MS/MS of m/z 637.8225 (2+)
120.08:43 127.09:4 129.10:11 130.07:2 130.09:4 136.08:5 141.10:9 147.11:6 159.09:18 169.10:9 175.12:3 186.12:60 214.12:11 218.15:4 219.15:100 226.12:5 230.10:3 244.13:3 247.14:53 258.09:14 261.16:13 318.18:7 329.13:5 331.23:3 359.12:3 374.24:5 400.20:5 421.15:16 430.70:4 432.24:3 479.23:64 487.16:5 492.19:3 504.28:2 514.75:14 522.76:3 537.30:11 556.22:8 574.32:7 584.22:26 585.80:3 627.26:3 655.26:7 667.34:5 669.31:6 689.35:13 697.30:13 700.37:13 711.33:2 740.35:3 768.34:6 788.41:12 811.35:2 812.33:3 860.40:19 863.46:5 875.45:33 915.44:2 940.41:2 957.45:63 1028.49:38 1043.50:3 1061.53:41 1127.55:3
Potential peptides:
#1 NVWSVDNELAK	99%
Mods: none; Elemental formula: C56H87N15O19; Precursor error: +0.1 ppm; Share of listed intensity explained: 27%; Bond coverage: 8 of 10; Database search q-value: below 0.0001; Neutral mass: 1273.630 Da; Order not fixed by the main ion series: N1-V2, N7-E8
Peak annotations:
ion	m/z
y1	147.11
y2	218.15
y3	331.23
y5	574.32
y6	689.35
y7	788.41
y8	875.45
y9	1061.53
b2	214.12
b3	400.20
y1-H2O	129.10
y1-NH3	130.09
y9-NH3++	522.76
a2	186.12
internal DNE	359.12
imm. W	159.09

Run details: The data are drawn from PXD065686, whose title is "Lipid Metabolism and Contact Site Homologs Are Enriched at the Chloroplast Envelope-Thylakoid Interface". The biological source of the sample is Lathyrus oleraceus. Conditions of this sample: material: chloroplast membrane fraction; extract: sucrose gradient membrane fraction, in-gel tryptic digest. The protease used was trypsin. For these measurements the instrument was Orbitrap Eclipse.